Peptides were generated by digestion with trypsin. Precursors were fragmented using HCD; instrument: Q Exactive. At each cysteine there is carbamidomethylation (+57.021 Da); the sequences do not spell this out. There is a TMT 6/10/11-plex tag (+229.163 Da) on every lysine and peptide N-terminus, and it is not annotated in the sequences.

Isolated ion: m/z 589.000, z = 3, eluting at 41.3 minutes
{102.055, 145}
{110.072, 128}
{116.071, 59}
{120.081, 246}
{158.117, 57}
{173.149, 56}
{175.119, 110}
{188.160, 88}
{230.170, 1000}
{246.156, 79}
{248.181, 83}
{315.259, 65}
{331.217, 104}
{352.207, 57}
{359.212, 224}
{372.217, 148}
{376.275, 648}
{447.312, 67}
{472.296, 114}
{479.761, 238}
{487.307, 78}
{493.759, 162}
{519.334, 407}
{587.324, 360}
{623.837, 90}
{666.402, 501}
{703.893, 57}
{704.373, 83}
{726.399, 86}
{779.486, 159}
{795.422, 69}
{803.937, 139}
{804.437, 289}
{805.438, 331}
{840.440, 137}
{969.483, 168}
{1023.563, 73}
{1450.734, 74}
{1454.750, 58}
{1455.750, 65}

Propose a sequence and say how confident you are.
ELDRNELFE[+14.0157]K
How sure: 0.90

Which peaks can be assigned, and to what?
tag ion at 230.170; y1 at 376.275; y3 at 666.402; y2 at 519.334; b3 at 587.324; imm F at 120.081; b1 at 359.212; b6-NH3 at 969.483; b6++ at 493.759; y4 at 779.486; b4++ at 372.217; imm E at 102.055; b5-NH3 at 840.440; b2 at 472.296; a1 at 331.217; b8++ at 623.837; b4-NH3 at 726.399; y9++ at 703.893

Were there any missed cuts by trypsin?
missed=1; after R4.

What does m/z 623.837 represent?
The ion b8++ accounts for m/z 623.837: the first 8 residues (ELDRNELF), charge 2+.

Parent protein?
Dynamin-like GTPase OPA1, mitochondrial (Opa1, P58281), residues 587 to 596 (shared; other genes: 1).

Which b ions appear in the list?
b1, b2, b3, b4, b6 and b8.